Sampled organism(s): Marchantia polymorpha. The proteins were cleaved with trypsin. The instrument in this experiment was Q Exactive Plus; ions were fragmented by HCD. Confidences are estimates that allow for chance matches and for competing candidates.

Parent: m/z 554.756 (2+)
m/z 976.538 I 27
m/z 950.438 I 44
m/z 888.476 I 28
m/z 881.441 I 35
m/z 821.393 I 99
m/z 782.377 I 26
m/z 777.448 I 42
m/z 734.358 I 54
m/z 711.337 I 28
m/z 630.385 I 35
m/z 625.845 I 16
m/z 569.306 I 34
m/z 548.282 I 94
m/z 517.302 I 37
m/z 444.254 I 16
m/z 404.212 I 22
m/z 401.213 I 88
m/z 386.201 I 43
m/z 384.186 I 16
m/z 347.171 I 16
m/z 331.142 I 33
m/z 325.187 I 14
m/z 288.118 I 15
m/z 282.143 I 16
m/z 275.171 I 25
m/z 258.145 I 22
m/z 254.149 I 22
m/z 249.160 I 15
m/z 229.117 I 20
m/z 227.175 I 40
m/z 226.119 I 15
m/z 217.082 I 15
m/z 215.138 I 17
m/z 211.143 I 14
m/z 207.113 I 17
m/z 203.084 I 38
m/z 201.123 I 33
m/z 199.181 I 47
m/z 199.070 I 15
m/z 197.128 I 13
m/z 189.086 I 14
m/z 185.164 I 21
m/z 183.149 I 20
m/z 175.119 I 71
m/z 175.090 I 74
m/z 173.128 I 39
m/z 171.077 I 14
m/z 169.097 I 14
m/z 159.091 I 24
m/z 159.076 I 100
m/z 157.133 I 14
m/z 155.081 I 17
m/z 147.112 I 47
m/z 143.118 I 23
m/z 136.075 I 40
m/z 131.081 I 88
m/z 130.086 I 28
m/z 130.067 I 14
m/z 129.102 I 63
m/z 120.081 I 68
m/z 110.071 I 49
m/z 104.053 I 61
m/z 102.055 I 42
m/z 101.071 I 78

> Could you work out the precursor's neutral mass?
First m/z − 1.00728, then × 2: 1107.497 Da.

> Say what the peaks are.
y1 175.12
y3 401.21
y4 548.28
y5 734.36
y6 821.39
y7 950.44
b2 159.08
b3 288.12
y3-NH3 384.19
a2 131.08
imm. E 102.06
imm. F 120.08
imm. W 159.09

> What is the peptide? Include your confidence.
{"SAESWFPER": "very high"}